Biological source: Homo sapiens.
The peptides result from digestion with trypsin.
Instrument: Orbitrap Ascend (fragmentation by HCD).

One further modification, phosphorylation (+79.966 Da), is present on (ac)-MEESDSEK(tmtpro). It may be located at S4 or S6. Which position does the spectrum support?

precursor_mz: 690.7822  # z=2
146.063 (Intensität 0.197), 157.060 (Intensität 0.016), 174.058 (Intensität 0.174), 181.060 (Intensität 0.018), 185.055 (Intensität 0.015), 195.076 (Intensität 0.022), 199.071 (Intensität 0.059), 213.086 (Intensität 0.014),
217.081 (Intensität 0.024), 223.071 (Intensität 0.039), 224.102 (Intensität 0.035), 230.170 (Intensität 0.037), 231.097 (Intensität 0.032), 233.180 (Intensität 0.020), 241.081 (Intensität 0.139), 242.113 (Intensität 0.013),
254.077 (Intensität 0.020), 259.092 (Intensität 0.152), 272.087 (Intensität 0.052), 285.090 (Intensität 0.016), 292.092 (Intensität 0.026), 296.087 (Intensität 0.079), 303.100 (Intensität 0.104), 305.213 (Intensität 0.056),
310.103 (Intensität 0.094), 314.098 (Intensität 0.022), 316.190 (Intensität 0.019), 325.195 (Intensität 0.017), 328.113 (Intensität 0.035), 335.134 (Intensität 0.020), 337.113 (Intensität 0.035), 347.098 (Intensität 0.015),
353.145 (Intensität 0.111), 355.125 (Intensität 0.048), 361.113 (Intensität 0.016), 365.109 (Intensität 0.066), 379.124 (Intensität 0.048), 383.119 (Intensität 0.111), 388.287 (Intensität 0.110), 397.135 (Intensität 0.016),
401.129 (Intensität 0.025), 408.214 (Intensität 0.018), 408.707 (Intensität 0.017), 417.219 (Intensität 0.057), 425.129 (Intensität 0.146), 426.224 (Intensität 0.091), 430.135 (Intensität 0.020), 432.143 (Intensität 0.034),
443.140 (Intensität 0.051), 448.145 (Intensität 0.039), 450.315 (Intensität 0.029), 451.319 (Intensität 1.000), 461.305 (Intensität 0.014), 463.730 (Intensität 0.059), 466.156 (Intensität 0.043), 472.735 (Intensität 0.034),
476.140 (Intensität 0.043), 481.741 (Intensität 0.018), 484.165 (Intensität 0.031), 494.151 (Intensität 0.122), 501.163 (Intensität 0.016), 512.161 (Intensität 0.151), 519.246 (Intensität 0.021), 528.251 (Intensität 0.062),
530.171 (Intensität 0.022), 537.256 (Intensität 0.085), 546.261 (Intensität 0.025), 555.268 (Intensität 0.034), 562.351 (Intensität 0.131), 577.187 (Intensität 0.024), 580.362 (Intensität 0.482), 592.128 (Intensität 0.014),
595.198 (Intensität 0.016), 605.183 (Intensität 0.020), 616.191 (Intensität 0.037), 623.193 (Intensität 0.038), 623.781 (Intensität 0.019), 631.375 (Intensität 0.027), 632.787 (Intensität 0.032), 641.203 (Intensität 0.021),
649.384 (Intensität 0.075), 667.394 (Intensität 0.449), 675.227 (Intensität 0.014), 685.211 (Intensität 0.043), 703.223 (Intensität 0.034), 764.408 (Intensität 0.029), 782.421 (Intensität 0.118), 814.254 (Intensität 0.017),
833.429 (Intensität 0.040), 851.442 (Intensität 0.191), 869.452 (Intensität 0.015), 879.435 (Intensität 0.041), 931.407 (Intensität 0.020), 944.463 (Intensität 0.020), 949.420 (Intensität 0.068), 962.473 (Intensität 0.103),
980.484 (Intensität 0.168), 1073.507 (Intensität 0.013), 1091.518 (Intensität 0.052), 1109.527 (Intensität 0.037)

Localization to S4 is in line with y3 at 667.394 and y4 at 782.421; localization to S6 is not. The site is S4, that is, (ac)-MEES(ph)DSEK(tmtpro).

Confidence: 0.99
Labelled peaks:
451.319 → y1
580.362 → y2
667.394 → y3
782.421 → y4
949.420 → y5
174.058 → b1
303.100 → b2
432.143 → b3
562.351 → y2-18
649.384 → y3-18
764.408 → y4-18
851.442 → y5-98
931.407 → y5-18
426.224 → y5-98(2+)
980.484 → y6-98
1109.527 → y7-98
555.268 → y7-98(2+)
285.090 → b2-18
501.163 → b4-98
616.191 → b5-98
703.223 → b6-98
146.063 → a1
199.071 → internal SE-18
217.081 → internal SE
231.097 → internal EE-28
241.081 → internal EE-18
259.092 → internal EE
305.213 → intact tag